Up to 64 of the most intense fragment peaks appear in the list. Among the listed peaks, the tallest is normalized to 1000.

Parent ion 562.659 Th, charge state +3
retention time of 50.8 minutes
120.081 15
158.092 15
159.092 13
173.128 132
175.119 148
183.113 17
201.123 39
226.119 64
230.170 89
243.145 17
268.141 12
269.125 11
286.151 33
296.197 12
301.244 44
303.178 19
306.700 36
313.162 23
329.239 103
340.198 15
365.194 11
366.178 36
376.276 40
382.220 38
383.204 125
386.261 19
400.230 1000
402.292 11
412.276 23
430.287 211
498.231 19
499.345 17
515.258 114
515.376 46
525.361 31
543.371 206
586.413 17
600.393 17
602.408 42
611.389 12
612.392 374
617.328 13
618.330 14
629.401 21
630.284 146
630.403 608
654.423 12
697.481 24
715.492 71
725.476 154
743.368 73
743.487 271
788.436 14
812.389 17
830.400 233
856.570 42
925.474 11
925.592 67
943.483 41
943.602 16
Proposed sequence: (+229.16)-VTISLLSLDDPQR
Reliability: confident, 99%
Modified residues: a TMT 6/10/11-plex tag on the N-terminus; Chemical formula: C71[13C]4H129N18[15N]O24; Calculated monoisotopic mass: 1684.9562 Da; Matched intensity: 92%; Bonds covered: 12 of 12; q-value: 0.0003; From protein: Inter alpha-trypsin inhibitor, heavy chain 4 (Itih4, F7EYF5); Residues: 852-864; Order taken from the database: none
Annotated peaks:
120.081 15 = ?
158.092 15 = y1-NH3
159.092 13 = ?
173.128 132 = internal IS-CO
175.119 148 = y1
183.113 17 = internal IS-H2O
201.123 39 = internal IS
226.119 64 = internal PQ
230.170 89 = tag ion
243.145 17 = ?
268.141 12 = ?
269.125 11 = ?
286.151 33 = y2-NH3
296.197 12 = ?
301.244 44 = a1
303.178 19 = y2
306.700 36 = ?
313.162 23 = ?
329.239 103 = b1
340.198 15 = ?
365.194 11 = ?
366.178 36 = ?
376.276 40 = ?
382.220 38 = y3-H2O
383.204 125 = y3-NH3
386.261 19 = ?
400.230 1000 = y3
402.292 11 = a2
412.276 23 = b2-H2O
430.287 211 = b2
498.231 19 = y4-NH3
499.345 17 = ?
515.258 114 = y4
515.376 46 = a3
525.361 31 = b3-H2O
543.371 206 = b3
586.413 17 = ?
600.393 17 = ?
602.408 42 = a4
611.389 12 = ?
612.392 374 = b4-H2O
617.328 13 = ?
618.330 14 = ?
629.401 21 = ?
630.284 146 = y5
630.403 608 = b4
654.423 12 = ?
697.481 24 = ?
715.492 71 = a5
725.476 154 = b5-H2O
743.368 73 = y6
743.487 271 = b5
788.436 14 = ?
812.389 17 = y7-H2O
830.400 233 = y7
856.570 42 = b6
925.474 11 = y8-H2O
925.592 67 = b7-H2O
943.483 41 = y8
943.602 16 = b7

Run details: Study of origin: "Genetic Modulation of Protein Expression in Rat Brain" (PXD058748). The sample comes from Rattus norvegicus. Sample conditions: material: whole brain. The sample was digested using trypsin. Note that the data were acquired on Orbitrap Fusion with HCD fragmentation.